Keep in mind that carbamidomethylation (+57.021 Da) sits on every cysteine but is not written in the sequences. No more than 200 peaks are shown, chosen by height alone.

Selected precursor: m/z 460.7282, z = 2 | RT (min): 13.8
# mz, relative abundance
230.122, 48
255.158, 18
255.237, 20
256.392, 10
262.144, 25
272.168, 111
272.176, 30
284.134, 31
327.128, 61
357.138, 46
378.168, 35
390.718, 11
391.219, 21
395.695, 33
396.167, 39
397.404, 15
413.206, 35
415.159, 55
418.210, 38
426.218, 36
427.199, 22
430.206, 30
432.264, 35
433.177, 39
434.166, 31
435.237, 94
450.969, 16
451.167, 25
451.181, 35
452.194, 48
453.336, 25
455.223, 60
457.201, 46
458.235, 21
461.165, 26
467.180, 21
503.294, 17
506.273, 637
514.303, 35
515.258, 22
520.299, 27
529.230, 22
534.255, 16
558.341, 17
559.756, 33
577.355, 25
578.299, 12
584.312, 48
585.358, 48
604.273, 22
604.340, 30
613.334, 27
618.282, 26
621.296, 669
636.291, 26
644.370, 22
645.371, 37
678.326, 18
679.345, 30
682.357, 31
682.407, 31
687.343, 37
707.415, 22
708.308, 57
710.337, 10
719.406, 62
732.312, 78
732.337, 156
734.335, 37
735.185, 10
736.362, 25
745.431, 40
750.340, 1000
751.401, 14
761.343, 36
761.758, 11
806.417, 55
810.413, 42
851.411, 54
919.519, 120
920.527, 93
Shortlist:
* AVEDAYPR (99%)
Modified residues: none | Error: +2.1 ppm | Cleavages seen: 5 of 7 | Protein match: PepF, oligoendopeptidase F (pepF, Q57A02) | Neutral mass: 919.442 Da | Order not fixed by the main ion series: A1-V2, P7-R8
Marked peaks:
y_2	272.168
y_3-NH3	418.210
y_3	435.237
y_4	506.273
y_5-NH3	604.273
y_5	621.296
y_6-H2O	732.337
y_6	750.340

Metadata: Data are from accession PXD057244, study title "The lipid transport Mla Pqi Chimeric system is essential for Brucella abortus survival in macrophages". Biological source: Brucella abortus. Sample details: material: cell lysate; extract: Strep-tag affinity pull-down of MpcA (MagStrep XT beads). For digestion, trypsin was used. The spectra were recorded on timsTOF Pro.